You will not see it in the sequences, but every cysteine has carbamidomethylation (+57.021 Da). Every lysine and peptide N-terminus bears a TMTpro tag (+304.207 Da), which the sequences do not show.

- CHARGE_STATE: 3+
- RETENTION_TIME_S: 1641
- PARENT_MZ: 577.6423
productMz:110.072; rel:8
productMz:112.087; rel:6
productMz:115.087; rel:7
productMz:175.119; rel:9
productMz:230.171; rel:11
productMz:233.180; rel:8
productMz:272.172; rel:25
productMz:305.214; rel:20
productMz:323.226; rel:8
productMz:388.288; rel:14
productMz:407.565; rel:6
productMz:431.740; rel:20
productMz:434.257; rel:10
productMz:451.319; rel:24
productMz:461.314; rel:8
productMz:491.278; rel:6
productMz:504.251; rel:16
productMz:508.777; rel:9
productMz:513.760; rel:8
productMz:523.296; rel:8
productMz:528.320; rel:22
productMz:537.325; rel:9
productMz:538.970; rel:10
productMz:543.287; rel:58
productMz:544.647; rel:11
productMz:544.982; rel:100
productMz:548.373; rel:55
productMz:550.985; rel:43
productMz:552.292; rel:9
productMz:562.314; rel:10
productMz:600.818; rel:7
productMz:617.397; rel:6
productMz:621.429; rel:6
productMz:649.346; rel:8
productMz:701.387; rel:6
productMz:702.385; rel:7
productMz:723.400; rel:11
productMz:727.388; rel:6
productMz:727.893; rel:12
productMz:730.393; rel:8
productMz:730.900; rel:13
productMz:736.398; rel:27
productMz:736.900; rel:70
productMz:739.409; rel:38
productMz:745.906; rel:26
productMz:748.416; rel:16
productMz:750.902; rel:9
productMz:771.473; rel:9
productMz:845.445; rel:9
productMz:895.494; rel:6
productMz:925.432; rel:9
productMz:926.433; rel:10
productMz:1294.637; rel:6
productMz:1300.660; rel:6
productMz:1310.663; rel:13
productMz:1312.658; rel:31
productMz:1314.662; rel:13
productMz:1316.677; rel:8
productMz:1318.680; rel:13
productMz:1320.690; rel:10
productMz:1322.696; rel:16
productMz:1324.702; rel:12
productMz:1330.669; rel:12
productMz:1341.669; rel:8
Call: EGASGRPGS[Phospho]PK
Probability: 99%
Mods: phosphorylation on S9
Chemical formula: C58[13C]14H122N17[15N]4O25P
Theoretical neutral mass: 1729.9009 Da
Cleavages seen: 8 of 10
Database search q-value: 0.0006
Observed mass: 1729.905 Da
Order not shown by the fragments: G5-R6, P7-G8
Annotated peaks: 544.982 = precursor-H3PO4+++; 543.287 = b9-H3PO4++; 548.373 = y2; 451.319 = y1; 305.214 = intact tag; 431.740 = b6++; 434.257 = b1; 562.314 = b3; 508.777 = b8++; 845.445 = b6-NH3; 771.473 = y5-H3PO4; 649.346 = b4; 112.087 = immonium R-NH3; 491.278 = b2; 617.397 = y3-H3PO4

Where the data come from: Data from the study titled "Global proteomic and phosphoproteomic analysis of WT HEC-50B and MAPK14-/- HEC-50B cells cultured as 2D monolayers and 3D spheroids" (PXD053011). Sample source (organism): Homo sapiens. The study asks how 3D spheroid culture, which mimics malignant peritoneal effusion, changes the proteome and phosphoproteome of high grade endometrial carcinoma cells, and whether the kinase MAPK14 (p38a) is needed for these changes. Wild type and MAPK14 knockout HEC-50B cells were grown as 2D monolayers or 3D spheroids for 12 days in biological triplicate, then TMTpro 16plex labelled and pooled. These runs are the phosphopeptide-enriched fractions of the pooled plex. Sample details: strain: HEC-50B; material: cells; time: 12 days culture; extract: phosphopeptides (Fe-NTA enrichment); mixed conditions: wild type and MAPK14 knockout, 2D monolayer and 3D spheroid; fraction: 3. Digest: trypsin. Acquisition details: instrument Orbitrap Exploris 480, fragmentation HCD.